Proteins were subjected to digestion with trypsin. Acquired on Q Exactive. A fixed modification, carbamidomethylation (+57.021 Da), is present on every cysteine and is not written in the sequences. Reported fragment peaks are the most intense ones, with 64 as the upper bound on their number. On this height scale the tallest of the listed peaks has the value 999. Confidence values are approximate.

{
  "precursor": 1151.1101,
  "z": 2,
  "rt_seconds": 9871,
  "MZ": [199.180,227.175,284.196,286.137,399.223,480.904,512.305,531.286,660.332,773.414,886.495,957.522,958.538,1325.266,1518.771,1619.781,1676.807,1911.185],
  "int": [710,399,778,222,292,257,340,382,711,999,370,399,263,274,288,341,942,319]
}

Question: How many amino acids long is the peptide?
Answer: 22 residues in total.

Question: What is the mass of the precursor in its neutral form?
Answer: It is 2300.206 Da, since (m/z − 1.00728) × 2 gives that value.

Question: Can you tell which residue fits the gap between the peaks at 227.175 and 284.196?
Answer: The gap amounts to 57.021; the matching residue is glycine (G) at residue mass 57.021.

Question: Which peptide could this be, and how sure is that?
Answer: IIGIDLGTTNSCVAILENGNVK (confident)

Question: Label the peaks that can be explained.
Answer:
a2	199.18
b2	227.18
b3	284.20
internal GID	286.14
internal IGID	399.22
b5	512.31
y5	531.29
y6	660.33
y7	773.41
y8	886.50
y9	957.52
y14	1518.77
y15	1619.78
y16	1676.81

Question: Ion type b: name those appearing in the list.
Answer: b2, b3 and b5.

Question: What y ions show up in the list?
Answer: y5, y6, y7, y8, y9, y14, y15 and y16.

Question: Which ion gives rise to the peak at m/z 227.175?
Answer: The ion b2 accounts for m/z 227.175: the first 2 residues (II), charge 1+.

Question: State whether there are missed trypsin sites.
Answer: None.